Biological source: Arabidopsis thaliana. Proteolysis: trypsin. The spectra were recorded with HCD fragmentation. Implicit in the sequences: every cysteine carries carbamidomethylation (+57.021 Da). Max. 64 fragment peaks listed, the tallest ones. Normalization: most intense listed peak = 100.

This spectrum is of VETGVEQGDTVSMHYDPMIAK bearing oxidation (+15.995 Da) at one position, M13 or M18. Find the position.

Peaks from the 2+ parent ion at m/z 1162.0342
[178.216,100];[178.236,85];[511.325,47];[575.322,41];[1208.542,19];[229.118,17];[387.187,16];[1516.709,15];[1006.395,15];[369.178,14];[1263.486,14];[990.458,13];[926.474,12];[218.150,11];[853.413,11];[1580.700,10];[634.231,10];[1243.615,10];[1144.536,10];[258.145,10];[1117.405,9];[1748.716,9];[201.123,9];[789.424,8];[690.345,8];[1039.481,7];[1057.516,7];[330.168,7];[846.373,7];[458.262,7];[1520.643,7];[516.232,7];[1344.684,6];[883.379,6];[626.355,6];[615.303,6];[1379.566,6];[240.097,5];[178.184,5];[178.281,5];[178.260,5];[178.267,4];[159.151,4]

Assigned site M18: VETGVEQGDTVSMHYDPM(ox)IAK. On the basis of y5 at 575.322, y7 at 853.413 and y8 at 990.458, the site that fits is M18, not M13.

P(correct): 0.99
Interpreted peaks:
* 201.123 = a2
* 218.150 = y2
* 229.118 = b2
* 258.145 = internal TGV
* 330.168 = b3
* 369.178 = b4-H2O
* 387.187 = b4
* 511.325 = y5-CH4SO
* 575.322 = y5
* 615.303 = b6
* 690.345 = y6
* 846.373 = y15-NH3(2+)
* 853.413 = y7
* 926.474 = y8-CH4SO
* 990.458 = y8
* 1039.481 = y19-NH3(2+)
* 1057.516 = y9-CH4SO
* 1208.542 = y10
* 1243.615 = y11-CH4SO
* 1516.709 = y14-CH4SO
* 1580.700 = y14
* 1748.716 = b16